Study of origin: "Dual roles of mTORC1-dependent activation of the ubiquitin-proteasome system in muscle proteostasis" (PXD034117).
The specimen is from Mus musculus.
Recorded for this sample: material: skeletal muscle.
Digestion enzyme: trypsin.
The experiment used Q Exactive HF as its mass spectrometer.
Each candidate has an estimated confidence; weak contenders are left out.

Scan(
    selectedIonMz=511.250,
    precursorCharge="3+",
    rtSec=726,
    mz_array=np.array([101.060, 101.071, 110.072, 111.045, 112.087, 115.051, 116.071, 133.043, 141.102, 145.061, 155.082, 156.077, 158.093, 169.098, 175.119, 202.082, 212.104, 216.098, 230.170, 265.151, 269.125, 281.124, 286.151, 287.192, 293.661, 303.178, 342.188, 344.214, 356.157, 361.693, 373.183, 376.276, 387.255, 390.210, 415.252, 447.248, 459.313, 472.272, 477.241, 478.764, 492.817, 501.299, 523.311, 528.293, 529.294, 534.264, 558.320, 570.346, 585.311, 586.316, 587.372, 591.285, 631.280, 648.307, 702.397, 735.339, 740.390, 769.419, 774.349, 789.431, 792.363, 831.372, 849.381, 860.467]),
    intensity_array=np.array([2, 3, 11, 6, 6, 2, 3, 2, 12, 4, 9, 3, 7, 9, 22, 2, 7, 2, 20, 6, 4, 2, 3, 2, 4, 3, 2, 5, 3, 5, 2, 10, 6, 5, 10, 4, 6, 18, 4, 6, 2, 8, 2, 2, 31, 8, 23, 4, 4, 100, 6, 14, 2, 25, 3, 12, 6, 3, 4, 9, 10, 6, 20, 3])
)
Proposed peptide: [+229.1629]-GGAGGGPGGSGGGSSQR
Confidence: 90%
Mods: a TMT 6/10/11-plex tag on the N-terminus
Elemental formula: C56[13C]4H99N22[15N]O24
Calculated mass: 1530.7338 Da
Explained intensity: 76%
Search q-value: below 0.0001
From protein: Phosphofurin acidic cluster sorting protein 1 (Pacs1, Q8K212)
Protein positions: 5-21
Species: Mus musculus
Neutral mass: 1530.728 Da
Stretches of unproven order: none
Marked peaks:
Imm-Q	101.07
Imm-R-NH3	112.09
int. GG	115.05
int. GS	145.06
int. GP	155.08
y1-NH3	158.09
y1	175.12
int. GGS	202.08
int. GGP	212.10
int. SQ	216.10
cleaved tag	230.17
int. GGGP	269.13
y2-NH3	286.15
b1	287.19
y2	303.18
b2	344.21
int. PGGSG	356.16
y3-NH3	373.18
a3	387.26
y3	390.21
b3	415.25
b4	472.27
y4	477.24
a5	501.30
b5	529.29
y5	534.26
a6	558.32
b6	586.32
y6	591.29
y7-NH3	631.28
y7	648.31
y8	735.34
b8	740.39
y9-H2O	774.35
y9	792.36
y10-H2O	831.37
y10	849.38